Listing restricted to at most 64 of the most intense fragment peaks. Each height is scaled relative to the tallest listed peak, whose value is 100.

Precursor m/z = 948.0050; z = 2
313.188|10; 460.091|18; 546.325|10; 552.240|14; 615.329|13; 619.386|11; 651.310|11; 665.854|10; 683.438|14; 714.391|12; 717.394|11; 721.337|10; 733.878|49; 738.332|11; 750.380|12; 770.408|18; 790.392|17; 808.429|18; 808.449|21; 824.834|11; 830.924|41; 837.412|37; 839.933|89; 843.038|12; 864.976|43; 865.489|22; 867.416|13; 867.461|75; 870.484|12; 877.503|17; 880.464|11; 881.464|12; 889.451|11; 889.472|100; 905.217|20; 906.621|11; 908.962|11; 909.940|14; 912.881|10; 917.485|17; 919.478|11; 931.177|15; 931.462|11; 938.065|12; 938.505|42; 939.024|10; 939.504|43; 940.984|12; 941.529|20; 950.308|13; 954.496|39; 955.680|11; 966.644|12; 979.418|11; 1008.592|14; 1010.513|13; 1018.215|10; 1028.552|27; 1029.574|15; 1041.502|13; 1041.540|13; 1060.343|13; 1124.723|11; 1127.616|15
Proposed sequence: APKGFGGVQVSPPNENVVV
Reliability: high, 90%
Chemical formula: C85H135N23O26 | Theoretical neutral mass: 1893.9949 Da | Intensity explained: 42% | Precursor neutral mass: 1893.995 Da
Peak identities: {"b18++": 889.472, "b17++": 839.933, "y8+": 867.461, "p-NH3++": 939.504, "b17-H2O++": 830.924, "y9+": 954.496, "b11+": 1028.552, "b10+": 941.529, "y7+": 770.408, "b16++": 790.392, "int. PPNEN": 552.240, "b7+": 615.329, "b8+": 714.391, "int. PPNENV": 651.310, "b18-H2O++": 880.464, "int. NVV": 313.188}

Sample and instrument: Sample from Mus musculus. Recorded for this sample: material: pancreas; extract: endogenous peptide extract. These peptides were analyzed without prior protease digestion. The data come from timsTOF HT.